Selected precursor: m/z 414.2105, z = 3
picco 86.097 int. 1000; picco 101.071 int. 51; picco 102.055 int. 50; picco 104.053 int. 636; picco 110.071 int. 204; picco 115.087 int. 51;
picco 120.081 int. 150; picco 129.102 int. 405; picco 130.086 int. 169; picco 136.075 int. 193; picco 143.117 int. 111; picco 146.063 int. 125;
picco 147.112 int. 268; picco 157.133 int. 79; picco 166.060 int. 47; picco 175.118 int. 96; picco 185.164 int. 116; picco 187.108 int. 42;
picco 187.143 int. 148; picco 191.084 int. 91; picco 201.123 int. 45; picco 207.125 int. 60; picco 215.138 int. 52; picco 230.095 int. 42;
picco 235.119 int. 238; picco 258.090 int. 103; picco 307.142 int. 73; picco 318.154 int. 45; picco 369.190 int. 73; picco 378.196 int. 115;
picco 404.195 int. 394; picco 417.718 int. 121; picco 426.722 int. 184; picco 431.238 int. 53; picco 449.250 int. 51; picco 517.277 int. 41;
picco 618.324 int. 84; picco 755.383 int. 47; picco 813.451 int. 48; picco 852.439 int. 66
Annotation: [(147.112, "y1"), (307.142, "y2"), (404.195, "y3"), (517.277, "y4"), (618.324, "y5"), (755.383, "y6"), (378.196, "y6++"), (852.439, "y7"), (426.722, "y7++"), (129.102, "y1-H2O"), (130.086, "y1-NH3"), (369.190, "y6-H2O++"), (417.718, "y7-H2O++"), (258.090, "b3-H2O"), (191.084, "a2"), (187.143, "internal-TI-CO"), (207.125, "internal-PH-CO"), (215.138, "internal-TI"), (235.119, "internal-PH"), (449.250, "internal-LPHT"), (86.097, "L/I immonium"), (104.053, "M immonium"), (110.071, "H immonium")]
Possible sequences:
1) MSGLPHTIPC[+57.0215]K [0.99]
Formula: C53H89N15O15S2 | Precursor error: -0.6 ppm | Share of listed intensity explained: 77% | Bonds covered: 7 of 10 | Protein: Small ribosomal subunit protein uS5 (PTTT1_LOCUS50395, A0A8J9TYP1) | Position in protein: 158-168 | Precursor neutral mass: 1239.610 Da | Order not shown by the fragments: M1-L4

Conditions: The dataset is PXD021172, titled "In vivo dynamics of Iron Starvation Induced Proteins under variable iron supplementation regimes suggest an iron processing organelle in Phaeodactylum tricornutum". Sample organism: Phaeodactylum tricornutum. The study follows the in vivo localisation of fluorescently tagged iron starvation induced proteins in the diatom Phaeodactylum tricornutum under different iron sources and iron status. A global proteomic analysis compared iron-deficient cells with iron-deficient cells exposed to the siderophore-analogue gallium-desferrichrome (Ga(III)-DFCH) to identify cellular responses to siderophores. Sample conditions: material: cells. Peptides were produced with trypsin as the protease. Instrument used: Q Exactive Plus.